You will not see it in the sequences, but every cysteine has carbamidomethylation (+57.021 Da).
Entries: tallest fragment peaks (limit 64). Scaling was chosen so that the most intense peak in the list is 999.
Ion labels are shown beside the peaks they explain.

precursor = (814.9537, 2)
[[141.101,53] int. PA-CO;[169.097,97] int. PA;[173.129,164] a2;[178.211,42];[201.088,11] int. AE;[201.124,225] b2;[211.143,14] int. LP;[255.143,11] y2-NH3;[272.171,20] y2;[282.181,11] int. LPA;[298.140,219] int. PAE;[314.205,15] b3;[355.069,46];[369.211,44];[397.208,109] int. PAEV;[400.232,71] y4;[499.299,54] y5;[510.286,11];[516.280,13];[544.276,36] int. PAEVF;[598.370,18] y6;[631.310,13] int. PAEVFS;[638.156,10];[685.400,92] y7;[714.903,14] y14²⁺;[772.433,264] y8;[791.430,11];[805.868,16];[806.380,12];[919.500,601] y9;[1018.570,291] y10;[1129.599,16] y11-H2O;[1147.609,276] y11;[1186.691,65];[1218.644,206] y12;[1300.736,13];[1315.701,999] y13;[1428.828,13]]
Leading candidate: SILPAEVFSSVVGAPR (high)
Modified residues: none
Chemical formula: C74H121N19O22
Monoisotopic mass: 1627.8934 Da
Precursor error: -0.3 ppm
Matched intensity: 93%
Backbone bonds with an ion: 12 of 15

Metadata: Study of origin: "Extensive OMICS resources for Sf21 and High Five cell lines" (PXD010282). Species listed for the study: Spodoptera frugiperda and Trichoplusia ni. Recorded for this sample: strain: High Five; material: cells; extract: tryptic peptides, high pH reversed-phase prefractionated; method: MaxQuant Andromeda peak list, HCD FTMS. The enzyme used for digestion was trypsin. Multiply charged fragments may be listed at their singly charged m/z, since the data were charge-deconvoluted.